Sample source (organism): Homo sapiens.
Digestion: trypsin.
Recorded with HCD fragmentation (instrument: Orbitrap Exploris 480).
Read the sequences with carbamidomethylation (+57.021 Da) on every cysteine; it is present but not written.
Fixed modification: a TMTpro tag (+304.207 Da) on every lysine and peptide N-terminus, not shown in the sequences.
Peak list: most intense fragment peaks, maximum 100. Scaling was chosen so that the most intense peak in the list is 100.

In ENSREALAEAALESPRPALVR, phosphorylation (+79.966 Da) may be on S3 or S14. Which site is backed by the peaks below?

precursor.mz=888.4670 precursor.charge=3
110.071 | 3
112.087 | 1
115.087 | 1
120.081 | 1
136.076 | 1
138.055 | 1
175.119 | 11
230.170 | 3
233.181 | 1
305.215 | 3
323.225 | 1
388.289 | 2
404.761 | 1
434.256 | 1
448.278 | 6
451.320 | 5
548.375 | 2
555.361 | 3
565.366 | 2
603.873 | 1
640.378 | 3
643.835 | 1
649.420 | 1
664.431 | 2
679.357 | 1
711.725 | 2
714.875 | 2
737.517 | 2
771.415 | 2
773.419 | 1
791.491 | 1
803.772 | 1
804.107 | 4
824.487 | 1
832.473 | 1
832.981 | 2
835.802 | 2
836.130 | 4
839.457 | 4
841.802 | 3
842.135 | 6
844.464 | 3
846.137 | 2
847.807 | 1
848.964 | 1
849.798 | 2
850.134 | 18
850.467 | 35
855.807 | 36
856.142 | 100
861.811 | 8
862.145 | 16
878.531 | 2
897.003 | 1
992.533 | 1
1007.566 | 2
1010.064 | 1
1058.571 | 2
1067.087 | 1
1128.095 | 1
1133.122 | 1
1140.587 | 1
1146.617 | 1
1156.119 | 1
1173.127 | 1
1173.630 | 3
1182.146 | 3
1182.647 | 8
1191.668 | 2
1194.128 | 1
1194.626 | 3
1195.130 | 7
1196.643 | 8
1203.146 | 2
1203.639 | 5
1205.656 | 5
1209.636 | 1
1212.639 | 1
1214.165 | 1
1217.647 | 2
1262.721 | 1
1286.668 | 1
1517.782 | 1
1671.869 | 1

S3, not S14, is consistent with y8^2 at 448.278, y12^2 at 640.378 and y16^2 at 832.473. The modification is located at S3, i.e. ENS(ph)REALAEAALESPRPALVR.

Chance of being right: 99%
Annotated peaks:
  175.119 y1
  555.361 y5
  404.761 y7^2
  448.278 y8^2
  640.378 y12^2
  832.473 y16^2
  897.003 y17^2
  434.256 b1
  791.491 y7-NH3
  1007.566 y9-NH3
  1262.721 y12-NH3
  773.419 b4-H3PO4
  1286.668 b9-H3PO4
  643.835 b9-H3PO4^2
  679.357 b10-H3PO4^2
  714.875 b11-H3PO4^2
  771.415 b12-H3PO4^2
  1146.617 b19-H3PO4^2
  855.807 parent-H3PO4^3
  112.087 immonium R-NH3
  305.215 whole tag
  832.981 y16^2 iso1
  856.142 parent-H3PO4^3 iso1